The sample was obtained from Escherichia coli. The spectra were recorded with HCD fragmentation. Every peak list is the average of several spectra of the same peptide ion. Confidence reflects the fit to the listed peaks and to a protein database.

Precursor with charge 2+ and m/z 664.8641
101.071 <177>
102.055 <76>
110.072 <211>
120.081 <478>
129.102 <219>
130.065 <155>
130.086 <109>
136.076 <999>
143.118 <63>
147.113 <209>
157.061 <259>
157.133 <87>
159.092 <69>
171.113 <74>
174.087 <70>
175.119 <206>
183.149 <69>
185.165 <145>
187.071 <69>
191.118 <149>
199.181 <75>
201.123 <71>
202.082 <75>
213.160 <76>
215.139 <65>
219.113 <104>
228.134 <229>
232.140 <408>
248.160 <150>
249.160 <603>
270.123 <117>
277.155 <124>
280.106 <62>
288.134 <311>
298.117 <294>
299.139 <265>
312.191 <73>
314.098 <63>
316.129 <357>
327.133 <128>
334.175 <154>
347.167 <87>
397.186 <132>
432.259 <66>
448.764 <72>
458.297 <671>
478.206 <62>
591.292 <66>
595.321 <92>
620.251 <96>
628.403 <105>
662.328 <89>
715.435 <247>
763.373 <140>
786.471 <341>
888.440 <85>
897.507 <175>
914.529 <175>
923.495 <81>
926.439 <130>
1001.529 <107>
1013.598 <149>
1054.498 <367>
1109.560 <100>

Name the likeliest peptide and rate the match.
  EWVQASGLPLTK, probability 99%

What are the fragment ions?
101.071,immonium Q
102.055,a1
129.102,y1-H2O
130.086,y1-NH3
147.113,y1
159.092,immonium W
248.160,y2
288.134,a2
298.117,b2-H2O
312.191,PLT internal
316.129,b2
397.186,b3-H2O
448.764,y9-H2O(2+)
458.297,y4
628.403,y6
715.435,y7
786.471,y8
897.507,y9-NH3
914.529,y9
1013.598,y10